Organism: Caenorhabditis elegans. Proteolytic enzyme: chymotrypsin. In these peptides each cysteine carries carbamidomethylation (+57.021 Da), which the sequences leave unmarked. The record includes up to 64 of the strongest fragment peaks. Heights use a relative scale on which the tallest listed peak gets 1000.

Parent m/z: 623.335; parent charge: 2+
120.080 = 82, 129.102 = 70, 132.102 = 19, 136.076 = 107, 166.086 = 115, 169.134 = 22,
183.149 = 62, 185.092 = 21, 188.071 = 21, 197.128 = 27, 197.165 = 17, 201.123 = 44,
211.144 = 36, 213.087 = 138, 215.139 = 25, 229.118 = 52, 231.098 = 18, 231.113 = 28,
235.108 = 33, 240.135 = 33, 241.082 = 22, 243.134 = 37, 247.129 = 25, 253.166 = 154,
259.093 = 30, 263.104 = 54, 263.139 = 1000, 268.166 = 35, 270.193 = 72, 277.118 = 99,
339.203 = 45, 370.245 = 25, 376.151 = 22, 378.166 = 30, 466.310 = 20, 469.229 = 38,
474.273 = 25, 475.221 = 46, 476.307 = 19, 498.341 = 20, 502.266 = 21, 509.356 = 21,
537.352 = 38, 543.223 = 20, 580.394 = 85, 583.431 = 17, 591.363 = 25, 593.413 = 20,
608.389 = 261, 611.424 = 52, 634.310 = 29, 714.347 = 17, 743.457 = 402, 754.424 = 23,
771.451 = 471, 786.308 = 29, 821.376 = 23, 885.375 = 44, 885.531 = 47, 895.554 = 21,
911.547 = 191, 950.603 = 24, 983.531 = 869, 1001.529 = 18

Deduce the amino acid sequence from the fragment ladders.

The precursor appears at m/z 623.335 with charge 2+; its neutral mass is 1244.655 Da.

y-ion ladder, read starting at the C-terminus, from H2O plus a proton (19.018):
y1 166.086: +147.068 = F
y2 263.139: +97.053 = P
y3 378.166: +115.027 = D
y4 475.221: +97.055 = P
From the final y ion to the whole peptide (MH+): 770.44 = a gap that this step does not resolve

b series, N-terminal end first, starting from the mass of a proton (1.007):
b2 270.193: +269.186 = perhaps L/I + R (order unknown)
b4 466.310: +196.117 = perhaps P + V (order unknown)
b5 537.352: +71.042 = A
b6 608.389: +71.037 = A
b7 771.451: +163.062 = Y
b9 983.531: +212.080 = perhaps D + P (order unknown)
How far from the last b ion to MH+ minus water? 244.12 = perhaps F + P, or L/I + M (order unknown)

Partial sequence: {269.186}{196.117}AAYPDPF.

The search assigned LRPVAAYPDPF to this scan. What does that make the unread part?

The gap of 269.186 is LR, calculated 269.185.
The gap of 196.117 is PV, calculated 196.121.
The peptide's calculated mass is 1244.655 Da.

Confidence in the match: 99%
Assigned peaks: {"y2": 263.139, "b9": 983.531, "b7": 771.451, "a7": 743.457, "b6": 608.389, "b2-NH3": 253.166, "internal-PD": 213.087, "y1": 166.086, "imm(Y)": 136.076, "a6": 580.394, "imm(F)": 120.080, "b2": 270.193, "y4": 475.221, "internal-PVAA": 339.203, "b5": 537.352, "internal-PVA": 268.166, "internal-AY": 235.108, "y3": 378.166, "internal-PV": 197.128, "b6-NH3": 591.363, "b7-NH3": 754.424, "internal-PV-CO": 169.134, "internal-YPD": 376.151, "a5": 509.356, "internal-PD-CO": 185.092, "internal-PVAAY": 502.266, "b4": 466.310}